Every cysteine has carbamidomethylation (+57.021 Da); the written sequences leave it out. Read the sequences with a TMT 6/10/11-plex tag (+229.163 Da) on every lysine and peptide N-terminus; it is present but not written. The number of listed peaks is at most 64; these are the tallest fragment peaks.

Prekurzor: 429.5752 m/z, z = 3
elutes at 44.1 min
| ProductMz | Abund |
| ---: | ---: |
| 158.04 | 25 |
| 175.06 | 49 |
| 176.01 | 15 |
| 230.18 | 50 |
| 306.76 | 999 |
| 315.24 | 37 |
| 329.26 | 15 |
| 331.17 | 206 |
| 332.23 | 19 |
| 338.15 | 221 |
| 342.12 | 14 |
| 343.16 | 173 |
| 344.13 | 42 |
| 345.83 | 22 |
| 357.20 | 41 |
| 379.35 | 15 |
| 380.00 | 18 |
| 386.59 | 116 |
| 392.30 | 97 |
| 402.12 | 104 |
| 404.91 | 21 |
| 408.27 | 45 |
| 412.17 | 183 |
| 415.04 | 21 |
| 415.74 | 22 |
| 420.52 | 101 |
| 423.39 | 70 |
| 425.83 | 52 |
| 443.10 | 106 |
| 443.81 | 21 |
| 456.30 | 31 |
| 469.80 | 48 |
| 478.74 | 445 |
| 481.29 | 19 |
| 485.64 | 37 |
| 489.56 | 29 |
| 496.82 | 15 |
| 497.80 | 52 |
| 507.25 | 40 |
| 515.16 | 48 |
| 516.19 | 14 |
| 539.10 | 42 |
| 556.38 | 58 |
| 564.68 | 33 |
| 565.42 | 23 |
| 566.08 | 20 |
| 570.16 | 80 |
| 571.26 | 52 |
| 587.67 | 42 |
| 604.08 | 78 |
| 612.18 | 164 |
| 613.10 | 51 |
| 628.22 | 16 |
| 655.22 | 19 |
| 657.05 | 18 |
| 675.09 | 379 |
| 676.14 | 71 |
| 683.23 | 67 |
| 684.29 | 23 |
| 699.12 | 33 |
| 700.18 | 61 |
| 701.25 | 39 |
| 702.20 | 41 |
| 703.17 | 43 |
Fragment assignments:
306.76 y6(2+)
331.17 y3
338.15 b5(2+)
386.59 b6(2+)
402.12 y4
443.10 b7(2+)
478.74 b8(2+)
515.16 y5
516.19 y5 isotope
604.08 b4
612.18 y6
613.10 y6 isotope
675.09 b5
676.14 b5 isotope
683.23 y7
684.29 y7 isotope
Matches:
#1 MADGAPLAGVR | confident, 99%
PTMs: only the fixed ones
Chemical formula: C52[13C]4H96N15[15N]O16S
Monoisotopic mass: 1285.7015 Da
Error: +1.7 ppm
Explained intensity: 60%
Taxon: Mus musculus
Observed mass: 1285.704 Da
Stretches of unproven order: M1-G4, G9-R11

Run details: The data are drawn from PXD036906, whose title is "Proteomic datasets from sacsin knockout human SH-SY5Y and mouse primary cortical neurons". Taxonomy: Mus musculus. Protease for the digest: trypsin. Fragmentation | CID. Fragment tolerance: 0.5 m/z.